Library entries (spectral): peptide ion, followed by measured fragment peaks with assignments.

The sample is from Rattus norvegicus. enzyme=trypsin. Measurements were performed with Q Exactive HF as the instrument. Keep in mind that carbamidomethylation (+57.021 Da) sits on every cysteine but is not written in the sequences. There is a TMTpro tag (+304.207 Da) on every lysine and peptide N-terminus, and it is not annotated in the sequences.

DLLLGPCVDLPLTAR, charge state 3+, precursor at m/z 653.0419
110.0713,23
115.0866,93
120.0808,35
136.0757,20
155.0816,65 int. GP
158.0925,16 y1-NH3
167.0816,37
172.1081,41
175.1190,84 y1
183.1493,30 int. LP-CO
211.1442,26 int. LP
224.1031,53
230.0959,63 int. PC-CO
230.1703,18
232.0917,22
232.1114,18
246.1562,24 y2
258.0888,150 int. PC
266.1510,22
287.1176,30
295.1759,18
305.2147,26 tag ion
312.1923,27 int. PLT
315.1126,98 int. GPC
317.1067,25
323.1720,21
330.1780,29 y3-NH3
347.2039,38 y3
348.2567,33
357.1596,22 int. PCV
375.1338,31 int. CVD
386.1844,16
420.2418,311 b1
451.3203,29
460.2879,32 y4
472.1842,87 int. PCVD
505.3312,76 a2
530.2083,24
533.3259,567 b2
540.3136,68 y5-NH3
557.3409,569 y5
618.4153,142 a3
628.4013,20 b3-H2O
646.4102,999 b3
670.4252,187 y6
671.4280,399
731.4995,24 a4
732.5024,44
759.4944,184 b4
760.4972,330
785.4522,174 y7
786.4548,527
816.5156,133 b5
817.5186,330
884.5204,85 y8
885.5232,339
983.5937,26
1028.5333,20
1046.5529,330
1075.6055,17
1143.6067,250
1200.6285,179
1289.6976,18
1313.7137,21
Est. probability: 99%

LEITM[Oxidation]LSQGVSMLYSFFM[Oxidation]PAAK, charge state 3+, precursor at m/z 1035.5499
120.0808,67 imm. F
136.0757,26 imm. Y
214.0863,37
230.1703,23
273.1194,23 int. SQG
295.1113,24 int. FM[Oxidation]
305.2146,27 tag ion
354.1773,22
382.1764,36 int. SFF
418.2988,50 b1
451.3202,204 y1
522.3575,169 y2
547.3420,82 b2
593.3948,72 y3
660.4260,150 b3
689.4447,28
690.4476,999 y4
743.4627,68 b4-H2O
761.4739,166 b4
773.4847,129 y5-CH4SO
837.4827,139 y5
844.5118,29 b5-CH4SO
874.5032,30
890.4990,132 b5-H2O
892.5146,92
908.5086,210 b5
920.5533,109 y6-CH4SO
957.5956,31 b6-CH4SO
984.5517,100 y6
1005.5985,156
1021.5930,285 b6
1044.6285,25 b7-CH4SO
1067.6237,56 y7-CH4SO
1074.6195,28
1089.6104,22
1090.6154,54 b7-H2O
1092.6302,68
1108.6259,199 b7
1131.6213,44 y7
1154.6561,94 y8-CH4SO
1202.6796,33
1218.6580,82 y8
1218.6746,40 b8-H2O
1220.6779,21
1229.7072,54 b9-CH4SO
1236.6848,72 b8
1277.7104,207
1293.7056,549 b9
1317.7185,48 y9-CH4SO
1328.7782,23 b10-CH4SO
1364.7842,25 a10
1375.7705,40
1376.7805,44
1381.7168,41 y9
1392.7743,148 b10
1426.7740,25
1443.7842,48
1461.7968,122 b11-H2O
1479.8066,95 b11
1592.8346,62 b12-H2O
1610.8440,31 b12
1705.9156,21 b13-H2O
1723.9316,43 b13
2070.9912,22
Est. probability: 99%

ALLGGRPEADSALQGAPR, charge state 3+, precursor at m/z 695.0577
110.0711,19
112.0868,18 imm. R-NH3
115.0864,23
158.0922,16 y1-NH3
175.1188,32 y1
230.1701,24
233.1802,16
255.1450,105 y2-NH3
272.1716,32 y2
305.2144,29 tag ion
323.2249,23
376.2513,27 b1
400.2302,18 y4
418.2992,19
489.3356,49 b2
528.2875,17 y5
602.4193,31 b3
619.3804,22
641.3724,18 y6
712.4109,19 y7
733.4888,16
770.4630,29
799.4415,213 y8
844.5689,19 a6
855.5361,43 b6-NH3
872.5629,67 b6
914.4675,33 y9
985.5053,71 y10
1114.5471,18 y11
1123.5863,60
1127.5980,54
1167.6896,16
1211.6007,263 y12
1227.6993,85
1231.7133,48
1284.7228,87 b10
1324.8149,35
1350.6759,16 y13-NH3
1371.7568,22 b11
1442.7919,83 b12
1464.7180,42 y15-NH3
1481.7458,17 y15
1555.8752,55 b13
1577.8007,19 y16-NH3
1582.8309,16
1594.8291,23 y16
1622.8578,21
1626.8711,17
1651.8541,23
1654.8724,19
1683.9344,29 b14
1707.9135,37 y17
1740.9552,82 b15
1778.9486,19
1811.9940,39 b16
1850.9854,34
1853.9930,32
1904.9969,65
1908.0073,132
1922.0186,765
1926.0311,978
1953.0222,151
2083.1555,999 p
2615.4463,18
Est. probability: 99%

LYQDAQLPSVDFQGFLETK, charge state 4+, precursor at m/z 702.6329
120.0808,436 imm. F
136.0757,169 imm. Y
157.0972,37 int. PS-CO
159.0764,44 int. DA-CO
167.0815,69 int. PS-H2O
185.0921,99 int. PS
187.0713,56 int. DA
200.1030,60 int. AQ
215.1391,35 int. LE-CO
230.1703,37
243.1340,45 int. LE
244.0928,95 int. QD
266.1507,71 int. PSV-H2O
276.1350,39 int. FQ
284.1605,35 int. PSV
305.2147,65 tag ion
315.1295,61 int. QDA
333.1558,40 int. FQG
390.1297,71
390.3037,40 a1
399.1876,275 int. PSVD
407.1561,91 int. YQD
418.2986,544 b1
448.1823,35 int. DFQG
451.3201,420 y1
518.2612,62
528.2462,37
534.3575,35 y2-H2O
546.2550,76 int. PSVDF
552.3678,644 y2
563.2823,45
581.3621,528 b2
598.3890,77
645.3900,41
663.4001,157 y3-H2O
674.3145,103 int. PSVDFQ
681.4106,508 y3
696.3523,34
709.4209,387 b3
713.3243,57
731.3362,116
776.4841,79 y4-H2O
794.4947,309 y4
807.4227,93 b4-NH3
824.4478,999 b4
850.4094,58
860.3889,38
878.4014,60
895.4846,580 b5
912.5116,80
941.5630,83 y5
980.5746,60 y6-H2O
991.4877,34
995.5500,105 a6
998.5851,264 y6
1011.4956,55
1023.5436,704 b6
1108.6285,91 y7-H2O
1126.6437,69 y7
1136.6279,411 b7
1273.7120,47 y8
1388.7404,45 y9
1654.8828,37
1671.8907,113 y12
Est. probability: 99%

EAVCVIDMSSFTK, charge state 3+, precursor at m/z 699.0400
116.0164,12
120.0807,144 imm. F
169.0970,13
171.0764,12
185.1647,22 int. VI-CO
201.1233,12 int. ID-CO
207.1127,25
213.1596,19 int. VI
219.0797,67 int. MS
229.1182,41 int. ID
230.1701,43
232.1113,44 int. VC-CO
232.1768,13
233.1801,27
247.0746,31 int. DM
249.1231,13 int. FT
260.1063,50 int. VC
288.1013,16
305.2144,43 tag ion
316.0959,28 int. DMS-H2O
328.1868,71 int. VID
334.1068,14 int. DMS
388.2878,26
434.2569,72 b1
451.3198,367 y1
477.2989,15 a2
488.2170,75 int. CVID
505.2940,216 b2
534.3570,24 y2-H2O
551.3645,17
552.3676,577 y2
562.3517,13
564.4049,13
576.3677,33 a3
603.3574,14
604.3624,642 b3
621.3885,38
672.3813,11
673.3840,574
681.4260,43 y3-H2O
736.3978,77 a4
745.3723,15
763.3901,18
764.3929,999 b4
768.4573,59 y4-H2O
772.4525,256
786.4678,245 y4
835.4665,68 a5
837.4789,46
855.4888,41 y5-H2O
863.4611,800 b5
873.4996,209 y5
976.5453,183 b6
986.5304,15 y6-H2O
1004.5392,47 y6
1091.5728,343 b7
1101.5583,21 y7-H2O
1119.5673,71 y7
1222.6143,18 b8
1232.6515,14 y8
1291.6368,13 b9-H2O
1360.6536,13
1378.6688,18 b10-H2O
2095.0222,12
Est. probability: 99%